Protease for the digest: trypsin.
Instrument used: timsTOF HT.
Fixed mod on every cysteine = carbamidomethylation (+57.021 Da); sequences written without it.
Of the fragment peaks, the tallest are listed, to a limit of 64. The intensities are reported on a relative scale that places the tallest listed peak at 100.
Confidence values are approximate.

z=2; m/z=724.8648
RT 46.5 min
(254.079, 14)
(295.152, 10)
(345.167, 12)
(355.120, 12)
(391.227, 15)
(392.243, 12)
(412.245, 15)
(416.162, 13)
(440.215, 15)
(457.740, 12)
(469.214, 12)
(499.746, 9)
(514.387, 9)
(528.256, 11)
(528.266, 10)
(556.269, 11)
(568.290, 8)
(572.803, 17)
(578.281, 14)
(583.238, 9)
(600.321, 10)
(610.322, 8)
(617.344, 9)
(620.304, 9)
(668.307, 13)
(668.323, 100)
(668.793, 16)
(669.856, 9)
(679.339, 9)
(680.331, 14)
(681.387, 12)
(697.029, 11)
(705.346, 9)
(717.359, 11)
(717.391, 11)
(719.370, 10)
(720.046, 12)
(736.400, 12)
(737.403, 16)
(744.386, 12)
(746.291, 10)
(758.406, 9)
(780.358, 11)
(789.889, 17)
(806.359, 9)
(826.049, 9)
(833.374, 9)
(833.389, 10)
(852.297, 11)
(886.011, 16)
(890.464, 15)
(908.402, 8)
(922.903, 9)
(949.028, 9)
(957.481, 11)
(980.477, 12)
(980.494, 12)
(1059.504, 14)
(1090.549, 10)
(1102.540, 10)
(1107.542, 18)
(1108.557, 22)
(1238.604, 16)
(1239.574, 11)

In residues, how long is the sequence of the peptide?
Number of residues: 13.

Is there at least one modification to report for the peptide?
Negative.

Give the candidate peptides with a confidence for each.
IPMGEGFTPQPFK, 0.99

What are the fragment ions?
391.227 y3 | 528.256 b5 | 668.323 y12^2 | 717.391 y6 | 833.389 b8 | 1107.542 y10 | 1238.604 y11